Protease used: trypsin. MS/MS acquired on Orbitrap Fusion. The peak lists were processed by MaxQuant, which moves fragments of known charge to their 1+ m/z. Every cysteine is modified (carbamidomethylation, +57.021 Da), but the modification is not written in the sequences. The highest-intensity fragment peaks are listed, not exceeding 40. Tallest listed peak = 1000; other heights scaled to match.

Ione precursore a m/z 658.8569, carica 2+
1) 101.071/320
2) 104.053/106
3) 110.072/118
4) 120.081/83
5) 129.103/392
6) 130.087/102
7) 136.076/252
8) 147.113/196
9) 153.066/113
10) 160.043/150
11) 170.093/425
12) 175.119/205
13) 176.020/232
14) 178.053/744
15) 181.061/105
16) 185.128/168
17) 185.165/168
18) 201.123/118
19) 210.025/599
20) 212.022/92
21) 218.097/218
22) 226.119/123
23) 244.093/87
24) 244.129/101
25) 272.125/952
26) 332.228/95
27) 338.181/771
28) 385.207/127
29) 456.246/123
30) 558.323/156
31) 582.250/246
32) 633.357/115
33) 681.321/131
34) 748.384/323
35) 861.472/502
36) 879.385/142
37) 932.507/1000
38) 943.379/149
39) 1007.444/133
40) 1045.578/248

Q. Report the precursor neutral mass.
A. 1315.699 Da, where the mass equals 2 times (m/z − 1.00728).

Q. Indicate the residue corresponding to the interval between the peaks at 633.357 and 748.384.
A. It works out to 115.027, which fits aspartate (D) (residue mass 115.027).

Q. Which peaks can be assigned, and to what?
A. 147.113 is y(1)+, 332.228 is y(3)+, 633.357 is y(6)+, 748.384 is y(7)+, 861.472 is y(8)+, 932.507 is y(9)+, 1045.578 is y(10)+, 272.125 is b(3)+, 385.207 is b(4)+, 456.246 is b(5)+, 129.103 is y(1)-H2O+, 130.087 is y(1)-NH3+, 244.129 is a(3)+

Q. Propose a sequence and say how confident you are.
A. {"GDVIALDEATGKK": "secure, 99%"}

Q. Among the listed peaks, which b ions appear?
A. b3, b4 and b5.

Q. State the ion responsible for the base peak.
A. mz=932.507; ion=y(9)+; description=the last 9 residues (ALDEATGKK), charge 1+